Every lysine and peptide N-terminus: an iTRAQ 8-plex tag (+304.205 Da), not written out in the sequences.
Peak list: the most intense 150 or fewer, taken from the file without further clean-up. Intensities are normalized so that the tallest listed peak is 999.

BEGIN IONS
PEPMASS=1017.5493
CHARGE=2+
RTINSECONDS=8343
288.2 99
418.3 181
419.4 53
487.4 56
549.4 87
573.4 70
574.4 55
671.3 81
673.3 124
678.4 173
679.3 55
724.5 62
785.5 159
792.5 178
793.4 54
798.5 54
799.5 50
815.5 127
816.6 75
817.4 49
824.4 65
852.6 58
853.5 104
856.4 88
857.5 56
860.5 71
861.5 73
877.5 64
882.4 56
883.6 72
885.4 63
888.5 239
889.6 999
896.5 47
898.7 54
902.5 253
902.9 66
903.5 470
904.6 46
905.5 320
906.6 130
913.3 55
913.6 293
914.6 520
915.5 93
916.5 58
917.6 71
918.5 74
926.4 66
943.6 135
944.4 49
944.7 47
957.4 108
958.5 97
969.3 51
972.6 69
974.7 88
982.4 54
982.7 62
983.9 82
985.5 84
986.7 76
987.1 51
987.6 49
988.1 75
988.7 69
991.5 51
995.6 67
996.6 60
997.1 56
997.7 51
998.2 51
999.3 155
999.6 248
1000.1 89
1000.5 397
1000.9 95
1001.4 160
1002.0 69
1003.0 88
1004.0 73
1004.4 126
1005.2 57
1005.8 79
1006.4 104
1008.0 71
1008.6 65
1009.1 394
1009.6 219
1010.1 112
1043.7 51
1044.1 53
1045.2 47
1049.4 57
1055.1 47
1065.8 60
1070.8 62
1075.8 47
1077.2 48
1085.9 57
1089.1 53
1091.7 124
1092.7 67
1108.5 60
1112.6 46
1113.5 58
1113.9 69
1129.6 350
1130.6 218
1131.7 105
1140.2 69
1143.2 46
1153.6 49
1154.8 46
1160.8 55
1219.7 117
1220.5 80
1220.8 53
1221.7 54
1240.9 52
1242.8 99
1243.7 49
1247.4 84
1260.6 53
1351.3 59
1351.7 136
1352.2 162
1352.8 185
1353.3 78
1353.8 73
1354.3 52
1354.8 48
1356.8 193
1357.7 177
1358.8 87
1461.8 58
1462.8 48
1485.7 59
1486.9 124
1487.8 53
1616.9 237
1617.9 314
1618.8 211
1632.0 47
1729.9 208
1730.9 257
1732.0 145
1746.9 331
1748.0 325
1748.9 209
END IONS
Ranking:
1. IMENIWQNQGLDLR, very high, 99%
Calculated mass: 2033.0671 Da
Matched intensity: 29%
Bonds covered: 10 of 13
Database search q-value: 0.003
Protein match: Phosphatidylinositol 4,5-bisphosphate 3-kinase catalytic subunit alpha isoform (Pik3ca, P42337)
Organism: Mus musculus
Marked peaks: 288.2 -> y2, 418.3 -> b1, 419.4 -> b1 isotope, 549.4 -> b2, 573.4 -> y5, 678.4 -> b3, 679.3 -> b3 isotope, 792.5 -> b4, 793.4 -> b4 isotope, 798.5 -> y7-NH3, 815.5 -> y7, 816.6 -> y7 isotope, 877.5 -> a5, 888.5 -> b5-NH3, 905.5 -> b5, 906.6 -> b5 isotope, 943.6 -> y8, 1091.7 -> b6, 1092.7 -> b6 isotope, 1112.6 -> y9-NH3, 1129.6 -> y9, 1130.6 -> y9 isotope, 1219.7 -> b7, 1242.8 -> y10, 1243.7 -> y10 isotope, 1356.8 -> y11, 1357.7 -> y11 isotope, 1461.8 -> b9, 1462.8 -> b9 isotope, 1616.9 -> y13, 1632.0 -> b11, 1729.9 -> b12-NH3, 1730.9 -> b12-NH3 isotope, 1746.9 -> b12, 1748.0 -> b12 isotope

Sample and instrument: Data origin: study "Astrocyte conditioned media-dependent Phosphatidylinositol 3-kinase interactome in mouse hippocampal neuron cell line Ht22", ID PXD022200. Source species: Mus musculus. The sample: strain: Ht22; material: cells; extract: PI3K p85 immunoprecipitate; mixed channels: astrocyte conditioned media x3, cell-free media x3, blocking-peptide negative control. The peptides result from digestion with trypsin. Tandem mass spectra were obtained on Orbitrap Fusion by means of CID fragmentation. The fragment scans are low resolution (about ±0.5 m/z).